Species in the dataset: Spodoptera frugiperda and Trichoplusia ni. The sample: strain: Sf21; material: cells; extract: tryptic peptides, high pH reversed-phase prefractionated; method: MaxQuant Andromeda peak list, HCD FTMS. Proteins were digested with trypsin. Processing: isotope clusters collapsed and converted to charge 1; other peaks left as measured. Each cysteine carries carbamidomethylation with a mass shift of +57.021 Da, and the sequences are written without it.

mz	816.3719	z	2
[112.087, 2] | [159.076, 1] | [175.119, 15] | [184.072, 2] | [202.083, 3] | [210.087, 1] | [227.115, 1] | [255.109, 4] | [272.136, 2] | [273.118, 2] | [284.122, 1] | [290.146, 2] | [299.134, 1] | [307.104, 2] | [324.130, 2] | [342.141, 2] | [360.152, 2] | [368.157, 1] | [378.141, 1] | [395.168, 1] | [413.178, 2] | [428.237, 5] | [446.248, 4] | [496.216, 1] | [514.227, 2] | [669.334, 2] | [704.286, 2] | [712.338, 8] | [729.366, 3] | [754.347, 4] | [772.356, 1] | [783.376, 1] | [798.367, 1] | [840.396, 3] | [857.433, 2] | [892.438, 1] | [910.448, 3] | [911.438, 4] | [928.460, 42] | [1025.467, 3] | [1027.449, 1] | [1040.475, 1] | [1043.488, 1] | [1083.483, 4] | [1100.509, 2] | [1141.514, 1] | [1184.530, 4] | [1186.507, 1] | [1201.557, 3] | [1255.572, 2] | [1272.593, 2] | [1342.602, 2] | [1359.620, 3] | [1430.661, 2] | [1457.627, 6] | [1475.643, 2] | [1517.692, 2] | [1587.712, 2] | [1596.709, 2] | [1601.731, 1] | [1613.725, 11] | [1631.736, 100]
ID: GGSASATGDAGAPADRDR (confident)
Molecular formula: C62H102N24O28
Share of listed intensity explained: 84%
Bond coverage: 12 of 17
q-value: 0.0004
Peaks accounted for: 112.087 [immonium R-NH3], 159.076 [SA internal], 175.119 [y1], 184.072 [b3-H2O], 202.083 [b3], 255.109 [b4-H2O], 272.136 [y2-H2O], 273.118 [b4], 284.122 [PAD internal], 290.146 [y2], 342.141 [b5-H2O], 360.152 [b5], 413.178 [b6-H2O], 428.237 [y3-H2O], 446.248 [y3], 514.227 [b7-H2O], 704.286 [b9], 712.338 [y6-NH3], 729.366 [y6], 783.376 [y7-NH3], 840.396 [y8-NH3], 910.448 [y9-H2O], 911.438 [y9-NH3], 928.460 [y9], 1043.488 [y10], 1083.483 [y11-NH3], 1100.509 [y11], 1184.530 [y12-NH3], 1186.507 [b15], 1201.557 [y12], 1255.572 [y13-NH3], 1272.593 [y13], 1342.602 [b16], 1359.620 [y14], 1430.661 [y15], 1457.627 [b17], 1517.692 [y16], 1631.736 [precursor]